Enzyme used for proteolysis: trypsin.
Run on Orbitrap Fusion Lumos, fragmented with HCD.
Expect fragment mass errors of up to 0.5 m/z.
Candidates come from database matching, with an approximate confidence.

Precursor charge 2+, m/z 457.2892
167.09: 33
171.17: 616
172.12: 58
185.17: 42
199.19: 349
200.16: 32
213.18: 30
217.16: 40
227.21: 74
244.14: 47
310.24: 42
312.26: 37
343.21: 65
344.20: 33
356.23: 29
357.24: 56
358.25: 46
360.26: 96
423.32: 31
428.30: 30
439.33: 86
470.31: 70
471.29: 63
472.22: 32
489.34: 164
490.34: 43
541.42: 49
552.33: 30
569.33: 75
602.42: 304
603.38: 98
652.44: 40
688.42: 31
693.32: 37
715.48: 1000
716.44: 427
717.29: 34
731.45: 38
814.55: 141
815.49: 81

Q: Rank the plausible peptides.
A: VVLLENVK
Certainty: 0.99
Lower-ranked matches: none

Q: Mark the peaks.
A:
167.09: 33 [none]
171.17: 616 [a2]
172.12: 58 [none]
185.17: 42 [none]
199.19: 349 [b2]
200.16: 32 [none]
213.18: 30 [none]
217.16: 40 [none]
227.21: 74 [none]
244.14: 47 [none]
310.24: 42 [none]
312.26: 37 [b3]
343.21: 65 [y3-NH3]
344.20: 33 [none]
356.23: 29 [none]
357.24: 56 [none]
358.25: 46 [none]
360.26: 96 [y3]
423.32: 31 [none]
428.30: 30 [none]
439.33: 86 [none]
470.31: 70 [none]
471.29: 63 [none]
472.22: 32 [none]
489.34: 164 [y4]
490.34: 43 [y4 isotope]
541.42: 49 [none]
552.33: 30 [none]
569.33: 75 [none]
602.42: 304 [y5]
603.38: 98 [y5 isotope]
652.44: 40 [none]
688.42: 31 [none]
693.32: 37 [none]
715.48: 1000 [y6]
716.44: 427 [y6 isotope]
717.29: 34 [none]
731.45: 38 [none]
814.55: 141 [y7]
815.49: 81 [y7 isotope]

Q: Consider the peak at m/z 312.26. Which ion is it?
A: Identity of m/z 312.26: b3 - the first 3 residues (VVL), charge 1+.